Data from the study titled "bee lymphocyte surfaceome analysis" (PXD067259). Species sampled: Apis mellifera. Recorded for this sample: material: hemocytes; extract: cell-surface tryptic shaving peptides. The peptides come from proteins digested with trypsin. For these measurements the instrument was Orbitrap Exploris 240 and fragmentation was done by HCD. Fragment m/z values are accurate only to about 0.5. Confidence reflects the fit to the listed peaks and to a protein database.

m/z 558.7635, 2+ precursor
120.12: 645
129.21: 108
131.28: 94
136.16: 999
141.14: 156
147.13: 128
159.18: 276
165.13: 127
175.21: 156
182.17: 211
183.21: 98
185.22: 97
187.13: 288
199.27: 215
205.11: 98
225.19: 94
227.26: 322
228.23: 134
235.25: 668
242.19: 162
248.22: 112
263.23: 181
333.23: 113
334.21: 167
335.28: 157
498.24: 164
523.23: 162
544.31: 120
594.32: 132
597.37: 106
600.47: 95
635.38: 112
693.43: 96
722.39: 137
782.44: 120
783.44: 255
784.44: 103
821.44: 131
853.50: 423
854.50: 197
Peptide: GEFGEVYSTK
Estimated probability: 0.99
Mods: none
Calculated mass: 1115.5135 Da
Mass error: -0.9 ppm
Intensity explained: 44%
Bond coverage: 7 of 9
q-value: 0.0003
Observed mass: 1115.512 Da
Order not fixed by the main ion series: G1-E2, G4-E5
Matched peaks: 147.13 y1 +K, 248.22 y2 +T, 335.28 y3 +S, 498.24 y4 +Y, 597.37 y5 +V, 783.44 y7 +GE, 187.13 b2 +GE, 334.21 b3 +F, 782.44 b7, 129.21 y1-H2O, 159.18 a2, 120.12 imm. F, 136.16 imm. Y, 784.44 y7 13C